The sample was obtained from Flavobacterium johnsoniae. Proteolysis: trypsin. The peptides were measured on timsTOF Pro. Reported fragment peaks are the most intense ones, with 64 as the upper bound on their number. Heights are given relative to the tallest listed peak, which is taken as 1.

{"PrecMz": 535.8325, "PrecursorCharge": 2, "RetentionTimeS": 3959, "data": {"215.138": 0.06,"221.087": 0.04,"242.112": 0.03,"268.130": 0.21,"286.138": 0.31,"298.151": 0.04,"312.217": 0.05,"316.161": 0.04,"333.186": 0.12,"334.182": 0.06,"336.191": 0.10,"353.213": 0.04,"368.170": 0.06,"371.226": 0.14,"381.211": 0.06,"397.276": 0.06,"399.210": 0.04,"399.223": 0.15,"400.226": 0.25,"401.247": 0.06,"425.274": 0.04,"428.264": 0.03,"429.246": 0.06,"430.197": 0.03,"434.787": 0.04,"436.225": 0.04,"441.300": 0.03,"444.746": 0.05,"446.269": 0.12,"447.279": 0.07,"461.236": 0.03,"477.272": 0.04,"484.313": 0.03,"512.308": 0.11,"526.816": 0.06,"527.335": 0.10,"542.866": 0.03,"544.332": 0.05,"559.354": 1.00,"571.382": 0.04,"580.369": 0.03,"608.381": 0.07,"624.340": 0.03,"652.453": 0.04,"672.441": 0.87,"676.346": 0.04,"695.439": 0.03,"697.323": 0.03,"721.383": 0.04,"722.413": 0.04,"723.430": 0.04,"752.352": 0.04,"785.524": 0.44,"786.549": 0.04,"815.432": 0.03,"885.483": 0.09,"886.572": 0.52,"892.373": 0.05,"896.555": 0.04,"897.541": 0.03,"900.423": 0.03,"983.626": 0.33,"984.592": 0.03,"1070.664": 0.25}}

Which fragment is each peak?
y3 +GTR: 333.186
y4 +I: 446.269
y5 +I: 559.354
y6 +L: 672.441
y7 +L: 785.524
y8 +T: 886.572
y9 +P: 983.626
b3 +SPT: 286.138
b4 +L: 399.223
b5 +L: 512.308
b9: 896.555
y3-NH3: 316.161
y4-H2O: 428.264
y4-NH3: 429.246
y8-H2O++: 434.787
b3-H2O: 268.130
b4-H2O: 381.211
a4: 371.226
a5: 484.313
internal TL: 215.138
internal PTLL: 425.274

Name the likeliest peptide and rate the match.
  SPTLLIIGTR (0.99)

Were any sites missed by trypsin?
The peptide contains none.

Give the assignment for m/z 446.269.
The peak at m/z 446.269 comes from y4, that is, the last 4 residues (IGTR), charge 1+.

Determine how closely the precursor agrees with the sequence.
Referenced to the computed m/z of 535.8320, the error is +0.8 ppm.